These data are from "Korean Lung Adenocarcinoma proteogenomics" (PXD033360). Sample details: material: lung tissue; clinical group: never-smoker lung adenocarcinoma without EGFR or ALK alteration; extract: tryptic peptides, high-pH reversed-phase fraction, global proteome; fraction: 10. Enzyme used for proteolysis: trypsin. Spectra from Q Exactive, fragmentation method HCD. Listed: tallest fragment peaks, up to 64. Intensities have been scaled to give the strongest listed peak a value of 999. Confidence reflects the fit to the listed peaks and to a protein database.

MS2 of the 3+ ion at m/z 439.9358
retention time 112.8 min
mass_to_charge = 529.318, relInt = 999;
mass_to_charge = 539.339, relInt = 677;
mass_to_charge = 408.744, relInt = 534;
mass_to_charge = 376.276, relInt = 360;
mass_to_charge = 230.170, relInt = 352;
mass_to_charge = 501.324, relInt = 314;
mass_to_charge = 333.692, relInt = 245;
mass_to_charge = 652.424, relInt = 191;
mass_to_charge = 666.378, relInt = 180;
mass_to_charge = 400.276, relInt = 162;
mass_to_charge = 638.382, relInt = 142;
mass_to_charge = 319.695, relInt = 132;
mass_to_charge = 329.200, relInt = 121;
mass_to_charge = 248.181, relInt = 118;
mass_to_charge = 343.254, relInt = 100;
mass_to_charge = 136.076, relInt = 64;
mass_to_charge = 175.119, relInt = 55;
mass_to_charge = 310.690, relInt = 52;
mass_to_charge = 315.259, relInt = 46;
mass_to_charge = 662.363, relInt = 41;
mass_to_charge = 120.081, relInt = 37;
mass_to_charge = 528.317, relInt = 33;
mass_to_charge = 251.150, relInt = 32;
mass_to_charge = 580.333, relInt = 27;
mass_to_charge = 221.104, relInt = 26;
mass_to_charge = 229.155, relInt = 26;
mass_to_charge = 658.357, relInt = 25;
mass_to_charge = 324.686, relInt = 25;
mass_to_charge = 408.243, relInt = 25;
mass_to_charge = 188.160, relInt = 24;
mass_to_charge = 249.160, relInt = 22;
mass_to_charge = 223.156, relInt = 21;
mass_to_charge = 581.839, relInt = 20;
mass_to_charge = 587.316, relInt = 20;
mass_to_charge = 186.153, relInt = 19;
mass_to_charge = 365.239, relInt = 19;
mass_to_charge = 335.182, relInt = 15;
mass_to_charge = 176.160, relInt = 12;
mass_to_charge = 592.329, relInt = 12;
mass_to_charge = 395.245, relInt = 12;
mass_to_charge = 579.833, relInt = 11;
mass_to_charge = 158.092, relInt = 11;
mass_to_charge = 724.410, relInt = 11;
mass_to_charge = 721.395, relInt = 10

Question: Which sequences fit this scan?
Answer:
1. [+229.1629]-LGEHLYK[+229.1629]: 0.99

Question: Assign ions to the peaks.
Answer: 529.32 = b3, 539.34 = y2, 376.28 = y1, 230.17 = cleaved tag, 501.32 = a3, 333.69 = b4²⁺, 652.42 = y3, 666.38 = b4, 400.28 = b2, 638.38 = a4, 343.25 = b1, 136.08 = immonium Y, 315.26 = a1, 251.15 = int. HL, 324.69 = b4-H2O²⁺, 223.16 = int. HL-CO, 395.25 = y4²⁺

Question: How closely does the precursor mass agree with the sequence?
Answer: Error in ppm: -0.2 (calculated m/z 439.9359).

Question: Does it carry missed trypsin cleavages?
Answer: Zero.